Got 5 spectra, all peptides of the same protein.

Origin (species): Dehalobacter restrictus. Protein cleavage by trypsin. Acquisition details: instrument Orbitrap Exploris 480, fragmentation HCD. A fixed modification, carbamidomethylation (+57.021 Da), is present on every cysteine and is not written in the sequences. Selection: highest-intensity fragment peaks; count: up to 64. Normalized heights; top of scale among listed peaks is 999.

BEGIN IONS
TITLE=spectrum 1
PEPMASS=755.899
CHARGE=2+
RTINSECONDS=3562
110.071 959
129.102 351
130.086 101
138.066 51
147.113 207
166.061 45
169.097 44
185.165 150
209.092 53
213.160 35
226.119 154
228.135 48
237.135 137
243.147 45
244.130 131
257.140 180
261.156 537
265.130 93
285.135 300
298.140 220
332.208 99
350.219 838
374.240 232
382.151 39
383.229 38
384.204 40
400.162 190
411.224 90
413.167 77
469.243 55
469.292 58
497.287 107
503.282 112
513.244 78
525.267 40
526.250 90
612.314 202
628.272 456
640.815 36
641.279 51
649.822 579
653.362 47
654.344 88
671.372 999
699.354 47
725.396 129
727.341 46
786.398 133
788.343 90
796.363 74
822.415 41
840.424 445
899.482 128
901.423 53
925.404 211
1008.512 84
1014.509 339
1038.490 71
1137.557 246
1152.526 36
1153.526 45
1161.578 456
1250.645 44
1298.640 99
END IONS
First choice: IVHFDIDPAEINK 99%
Fragment assignments:
110.071	immonium H
129.102	y1-H2O
130.086	y1-NH3
147.113	y1
169.097	int. PA
185.165	a2
213.160	b2
228.135	int. IN
237.135	int. VH
243.147	y2-H2O
244.130	y2-NH3
257.140	int. HF-CO
261.156	y2
285.135	int. HF
298.140	int. PAE
332.208	b3-H2O
350.219	b3
374.240	y3
384.204	int. VHF
400.162	int. HFD
411.224	int. PAEI
413.167	int. DPAE
469.243	b8(2+)
469.292	a4
497.287	b4
503.282	y4
513.244	int. HFDI
525.267	int. PAEIN
612.314	b5
640.815	y11-H2O(2+)
649.822	y11(2+)
653.362	y6-H2O
654.344	y6-NH3
671.372	y6
699.354	y12(2+)
725.396	b6
786.398	y7
822.415	b7-H2O
840.424	b7
899.482	y8
1008.512	b9
1014.509	y9
1137.557	b10
1161.578	y10
1250.645	b11
1298.640	y11

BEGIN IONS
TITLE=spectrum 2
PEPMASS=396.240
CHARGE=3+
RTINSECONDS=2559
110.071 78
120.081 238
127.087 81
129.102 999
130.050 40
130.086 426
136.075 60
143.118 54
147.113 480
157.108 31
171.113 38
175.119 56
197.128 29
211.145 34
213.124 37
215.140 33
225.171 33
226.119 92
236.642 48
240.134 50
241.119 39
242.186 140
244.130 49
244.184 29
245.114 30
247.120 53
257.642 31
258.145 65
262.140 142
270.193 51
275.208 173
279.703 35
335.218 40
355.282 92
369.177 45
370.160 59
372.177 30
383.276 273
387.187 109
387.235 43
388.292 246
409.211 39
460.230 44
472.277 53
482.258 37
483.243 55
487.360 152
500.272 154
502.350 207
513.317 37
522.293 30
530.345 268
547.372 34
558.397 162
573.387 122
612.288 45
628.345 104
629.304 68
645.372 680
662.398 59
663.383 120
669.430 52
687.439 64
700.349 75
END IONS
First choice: KEEIEAVLKK 99%
Fragment assignments:
129.102	y1-H2O
130.086	y1-NH3
147.113	y1
240.134	b2-H2O
241.119	b2-NH3
244.184	y4(2+)
258.145	b2
275.208	y2
279.703	y5(2+)
335.218	y6-H2O(2+)
369.177	b3-H2O
370.160	b3-NH3
372.177	int. EEI
387.187	b3
388.292	y3
472.277	a4
482.258	b4-H2O
483.243	b4-NH3
487.360	y4
500.272	b4
558.397	y5
612.288	b5-NH3
669.430	y6-H2O
687.439	y6
700.349	b6

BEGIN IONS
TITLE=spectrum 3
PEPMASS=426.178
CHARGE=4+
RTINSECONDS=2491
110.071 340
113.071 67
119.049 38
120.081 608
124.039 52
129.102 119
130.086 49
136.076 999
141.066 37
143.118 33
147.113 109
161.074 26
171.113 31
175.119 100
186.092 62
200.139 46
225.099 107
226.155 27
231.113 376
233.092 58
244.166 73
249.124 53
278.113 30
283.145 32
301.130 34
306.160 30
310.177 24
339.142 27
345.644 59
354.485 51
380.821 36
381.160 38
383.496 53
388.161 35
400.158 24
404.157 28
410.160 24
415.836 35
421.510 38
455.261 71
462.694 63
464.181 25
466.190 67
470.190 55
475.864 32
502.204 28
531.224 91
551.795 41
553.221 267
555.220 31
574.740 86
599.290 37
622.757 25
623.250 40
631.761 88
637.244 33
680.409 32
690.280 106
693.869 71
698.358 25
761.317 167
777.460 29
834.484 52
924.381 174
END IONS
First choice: EFYNSHYAHSCMR 99%
Fragment assignments:
110.071	immonium H
120.081	immonium F
136.076	immonium Y
175.119	y1
225.099	int. SH
249.124	a2
278.113	int. YN
301.130	int. HY
306.160	y2
339.142	int. NSH
345.644	y5(2+)
354.485	y8(3+)
381.160	y6(2+)
383.496	y9(3+)
388.161	int. SHY
421.510	y10(3+)
462.694	y7(2+)
466.190	y3
475.864	y11(3+)
502.204	int. YNSH
531.224	y8(2+)
553.221	y4
574.740	y9(2+)
622.757	y10-H2O(2+)
623.250	b5-H2O
631.761	y10(2+)
690.280	y5
761.317	y6
924.381	y7

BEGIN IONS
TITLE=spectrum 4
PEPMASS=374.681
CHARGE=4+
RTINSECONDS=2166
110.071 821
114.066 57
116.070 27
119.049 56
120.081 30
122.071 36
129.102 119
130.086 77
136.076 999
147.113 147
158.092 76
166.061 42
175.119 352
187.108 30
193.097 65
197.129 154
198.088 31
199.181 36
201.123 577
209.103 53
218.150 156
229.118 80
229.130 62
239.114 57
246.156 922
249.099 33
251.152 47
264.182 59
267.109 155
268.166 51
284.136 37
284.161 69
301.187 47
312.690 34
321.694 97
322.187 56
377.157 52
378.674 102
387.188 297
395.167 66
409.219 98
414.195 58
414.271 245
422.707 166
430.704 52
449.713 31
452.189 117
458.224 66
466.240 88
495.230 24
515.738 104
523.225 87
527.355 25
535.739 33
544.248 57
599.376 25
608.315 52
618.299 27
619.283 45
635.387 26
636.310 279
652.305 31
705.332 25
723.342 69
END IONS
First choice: HEQGAIHAADGYAR 99%
Fragment assignments:
110.071	immonium H
136.076	immonium Y
158.092	y1-NH3
175.119	y1
198.088	b3(2+)
209.103	int. HA
229.130	y2-NH3
239.114	a2
246.156	y2
249.099	b2-H2O
251.152	int. IH
267.109	b2
322.187	int. AIH
377.157	b3-H2O
378.674	b7-NH3(2+)
387.188	b7(2+)
395.167	b3
409.219	y3
414.195	b8-NH3(2+)
422.707	b8(2+)
430.704	y8(2+)
449.713	b9-NH3(2+)
452.189	b4
458.224	b9(2+)
466.240	y4
495.230	a5
515.738	b10(2+)
523.225	b5
535.739	b11-NH3(2+)
544.248	b11(2+)
608.315	a6
618.299	b6-H2O
619.283	b6-NH3
636.310	b6
652.305	y6
705.332	y7-H2O
723.342	y7

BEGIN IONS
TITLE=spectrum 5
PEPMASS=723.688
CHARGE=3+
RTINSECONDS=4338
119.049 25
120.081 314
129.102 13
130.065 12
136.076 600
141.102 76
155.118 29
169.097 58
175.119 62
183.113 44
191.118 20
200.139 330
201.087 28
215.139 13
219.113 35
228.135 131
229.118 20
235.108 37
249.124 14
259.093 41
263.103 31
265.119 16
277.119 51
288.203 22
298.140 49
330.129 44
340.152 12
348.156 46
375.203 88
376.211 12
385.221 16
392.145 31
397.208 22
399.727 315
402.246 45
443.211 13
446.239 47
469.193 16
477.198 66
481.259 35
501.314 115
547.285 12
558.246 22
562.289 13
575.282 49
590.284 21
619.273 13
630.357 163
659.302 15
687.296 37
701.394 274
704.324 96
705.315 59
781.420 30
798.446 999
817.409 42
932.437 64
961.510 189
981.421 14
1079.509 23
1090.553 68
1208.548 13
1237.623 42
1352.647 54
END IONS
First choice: NIFAEEIDFEYPAEVNLR 99%
Fragment assignments:
120.081	immonium F
136.076	immonium Y
141.102	int. PA-CO
169.097	int. PA
175.119	y1
191.118	int. FA-CO
200.139	a2
201.087	int. AE
219.113	int. FA
228.135	b2
229.118	int. ID
235.108	int. DF-CO
249.124	int. FE-CO
259.093	int. EE
263.103	int. DF
277.119	int. FE
288.203	y2
298.140	int. PAE
330.129	int. AEE
348.156	int. FAE
375.203	b3
385.221	y3-NH3
392.145	int. DFE
397.208	int. PAEV
399.727	y7(2+)
402.246	y3
443.211	int. AEEI
446.239	b4
477.198	int. FAEE
481.259	y8(2+)
501.314	y4
547.285	a5
575.282	b5
630.357	y5
687.296	b6-NH3
701.394	y6
704.324	b6
781.420	y7-NH3
798.446	y7
817.409	b7
932.437	b8
961.510	y8
1079.509	b9
1090.553	y9
1208.548	b10
1237.623	y10
1352.647	y11

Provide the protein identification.
Acetolactate synthase (ilvB, A0A857DJ58).

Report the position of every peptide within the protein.
HEQGAIHAADGYAR (48-61), NIFAEEIDFEYPAEVNLR (162-179), IVHFDIDPAEINK (296-308), EFYNSHYAHSCMR (483-495), KEEIEAVLKK (517-526).

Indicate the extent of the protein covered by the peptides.
68/563 residues (12%).